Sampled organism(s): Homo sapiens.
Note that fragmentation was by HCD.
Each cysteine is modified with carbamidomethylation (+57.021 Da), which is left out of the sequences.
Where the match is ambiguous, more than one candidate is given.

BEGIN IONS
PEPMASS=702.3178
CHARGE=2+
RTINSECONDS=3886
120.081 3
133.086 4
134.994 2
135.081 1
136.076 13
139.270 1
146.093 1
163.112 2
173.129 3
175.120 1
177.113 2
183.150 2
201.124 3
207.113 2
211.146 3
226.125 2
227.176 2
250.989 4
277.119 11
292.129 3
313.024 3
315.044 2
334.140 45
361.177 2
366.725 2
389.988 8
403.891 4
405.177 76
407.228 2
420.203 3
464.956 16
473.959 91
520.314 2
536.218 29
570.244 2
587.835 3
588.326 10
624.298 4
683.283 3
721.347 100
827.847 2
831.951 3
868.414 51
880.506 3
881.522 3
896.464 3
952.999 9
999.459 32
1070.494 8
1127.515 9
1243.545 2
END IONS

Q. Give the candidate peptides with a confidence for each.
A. [Acetyl]-AYGAMFPGFGGMR
Estimated confidence: 99%

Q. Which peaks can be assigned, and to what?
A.
imm F: 120.081
imm Y: 136.076
y1: 175.120
b2: 277.119
internal-YGA: 292.129
b3: 334.140
y7²⁺: 361.177
b4: 405.177
y4: 420.203
b5: 536.218
y6: 624.298
b6: 683.283
y7: 721.347
y8: 868.414
y9: 999.459
y10: 1070.494
y11: 1127.515

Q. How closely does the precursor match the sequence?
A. A theoretical m/z of 702.3154 puts the error at +3.4 ppm.

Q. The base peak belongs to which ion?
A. The peak at m/z 721.347 is the ion y7, which here means the last 7 residues (PGFGGMR), charge 1+.